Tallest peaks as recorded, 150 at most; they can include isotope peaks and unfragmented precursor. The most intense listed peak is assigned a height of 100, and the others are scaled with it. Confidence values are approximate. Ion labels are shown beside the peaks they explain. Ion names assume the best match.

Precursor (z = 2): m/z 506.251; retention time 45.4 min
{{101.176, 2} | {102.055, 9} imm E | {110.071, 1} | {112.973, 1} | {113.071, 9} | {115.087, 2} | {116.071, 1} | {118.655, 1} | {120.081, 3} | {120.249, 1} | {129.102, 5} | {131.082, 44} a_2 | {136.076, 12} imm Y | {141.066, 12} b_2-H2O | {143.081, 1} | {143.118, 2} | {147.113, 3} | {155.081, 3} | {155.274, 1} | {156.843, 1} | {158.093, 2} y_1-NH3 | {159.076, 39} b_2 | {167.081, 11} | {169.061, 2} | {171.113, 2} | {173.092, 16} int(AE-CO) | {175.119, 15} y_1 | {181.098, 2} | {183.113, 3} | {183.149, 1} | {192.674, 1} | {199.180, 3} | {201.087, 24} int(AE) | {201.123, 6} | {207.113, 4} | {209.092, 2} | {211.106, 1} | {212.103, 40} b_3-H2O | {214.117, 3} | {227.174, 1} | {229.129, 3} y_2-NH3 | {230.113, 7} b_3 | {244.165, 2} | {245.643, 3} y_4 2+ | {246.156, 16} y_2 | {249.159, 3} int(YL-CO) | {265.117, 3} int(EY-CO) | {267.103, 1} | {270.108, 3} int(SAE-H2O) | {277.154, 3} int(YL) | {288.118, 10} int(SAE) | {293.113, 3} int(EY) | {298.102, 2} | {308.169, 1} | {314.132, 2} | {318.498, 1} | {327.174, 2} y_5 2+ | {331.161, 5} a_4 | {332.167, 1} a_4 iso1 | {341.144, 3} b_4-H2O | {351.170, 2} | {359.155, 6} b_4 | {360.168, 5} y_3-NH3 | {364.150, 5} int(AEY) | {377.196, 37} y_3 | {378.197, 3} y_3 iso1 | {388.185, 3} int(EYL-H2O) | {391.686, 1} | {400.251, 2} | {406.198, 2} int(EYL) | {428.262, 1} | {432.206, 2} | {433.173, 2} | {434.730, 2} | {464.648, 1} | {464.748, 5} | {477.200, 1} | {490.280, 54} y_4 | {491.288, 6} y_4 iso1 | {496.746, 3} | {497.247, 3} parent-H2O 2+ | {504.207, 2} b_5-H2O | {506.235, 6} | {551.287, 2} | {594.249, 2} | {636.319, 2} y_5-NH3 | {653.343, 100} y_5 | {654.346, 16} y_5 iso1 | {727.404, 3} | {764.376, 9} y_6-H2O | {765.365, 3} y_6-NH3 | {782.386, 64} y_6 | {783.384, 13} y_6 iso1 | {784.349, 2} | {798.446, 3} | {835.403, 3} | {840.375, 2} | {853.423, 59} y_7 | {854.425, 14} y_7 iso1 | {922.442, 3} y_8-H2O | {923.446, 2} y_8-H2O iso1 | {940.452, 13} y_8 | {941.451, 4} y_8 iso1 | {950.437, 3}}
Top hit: ASAEYLMAR - very strong
PTMs: none; Molecular formula: C43H70N12O14S; Calculated mass: 1010.4855 Da; Intensity explained: 84%; Cleavages seen: 8 of 8; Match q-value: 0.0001; Order taken from the database: none

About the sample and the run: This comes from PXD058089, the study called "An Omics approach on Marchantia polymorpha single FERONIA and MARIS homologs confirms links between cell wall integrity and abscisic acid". Organism(s): Marchantia polymorpha. Experimental condition: run type: fraction series; material: thallus with rhizoids; pooled conditions: Tak-1, Tak-2, Mpfer-1, Mpmri-1; extract: strong cation exchange fractionation; fraction: SCX fraction 6. Cleaved with trypsin. Fragment spectra were generated by HCD and measured on Q Exactive Plus.